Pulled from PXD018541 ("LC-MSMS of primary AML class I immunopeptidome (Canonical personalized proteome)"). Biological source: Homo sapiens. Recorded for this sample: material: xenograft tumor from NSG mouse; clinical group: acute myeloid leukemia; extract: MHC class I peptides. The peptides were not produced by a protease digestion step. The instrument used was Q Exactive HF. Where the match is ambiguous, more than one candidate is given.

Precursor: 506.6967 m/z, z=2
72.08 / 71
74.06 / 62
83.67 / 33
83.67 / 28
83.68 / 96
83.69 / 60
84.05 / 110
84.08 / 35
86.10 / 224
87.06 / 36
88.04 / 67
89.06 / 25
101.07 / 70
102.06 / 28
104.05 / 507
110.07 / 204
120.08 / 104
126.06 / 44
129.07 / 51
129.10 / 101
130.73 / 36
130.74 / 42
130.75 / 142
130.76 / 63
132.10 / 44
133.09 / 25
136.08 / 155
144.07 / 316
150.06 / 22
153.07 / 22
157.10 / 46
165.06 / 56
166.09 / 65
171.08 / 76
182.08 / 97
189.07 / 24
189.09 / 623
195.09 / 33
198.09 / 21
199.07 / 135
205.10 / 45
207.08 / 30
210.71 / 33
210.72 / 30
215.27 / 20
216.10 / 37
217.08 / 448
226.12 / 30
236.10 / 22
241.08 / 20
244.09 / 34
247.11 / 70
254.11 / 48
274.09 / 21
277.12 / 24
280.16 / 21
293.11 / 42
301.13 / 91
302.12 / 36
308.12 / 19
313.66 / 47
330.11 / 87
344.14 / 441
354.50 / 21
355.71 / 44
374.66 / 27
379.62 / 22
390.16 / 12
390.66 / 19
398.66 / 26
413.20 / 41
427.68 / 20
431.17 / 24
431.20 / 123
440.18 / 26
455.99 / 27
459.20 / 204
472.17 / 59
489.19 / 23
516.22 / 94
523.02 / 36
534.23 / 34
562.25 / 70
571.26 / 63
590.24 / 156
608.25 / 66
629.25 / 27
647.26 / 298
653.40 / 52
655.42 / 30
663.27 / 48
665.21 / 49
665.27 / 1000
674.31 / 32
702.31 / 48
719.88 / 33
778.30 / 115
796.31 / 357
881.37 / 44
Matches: {"DTMGTYHGM": "very strong, 99%"}
Elemental formula: C41H61N11O15S2; Calculated monoisotopic mass: 1011.3790 Da; Precursor error: -0.2 ppm; Intensity explained: 57%; Protein: Parafibromin (CDC73, Q6P1J9); Position in protein: 310-318; Protein's organism: Homo sapiens; Neutral mass: 1011.379 Da
Labelled peaks: 665.27 -> y6, 189.09 -> a2, 104.05 -> immonium M, 217.08 -> b2, 344.14 -> y3, 796.31 -> y7, 647.26 -> y6-H2O, 459.20 -> int. GTYH, 110.07 -> immonium H, 590.24 -> y5-H2O, 136.08 -> immonium Y, 199.07 -> b2-H2O, 778.30 -> y7-H2O, 301.13 -> int. YH, 330.11 -> b3-H2O, 88.04 -> a1, 608.25 -> y5, 74.06 -> immonium T, 195.09 -> int. HG, 207.08 -> y2, 398.66 -> y7^2, 440.18 -> y8-H2O^2, 189.07 -> y2-H2O, 489.19 -> y4-H2O, 150.06 -> y1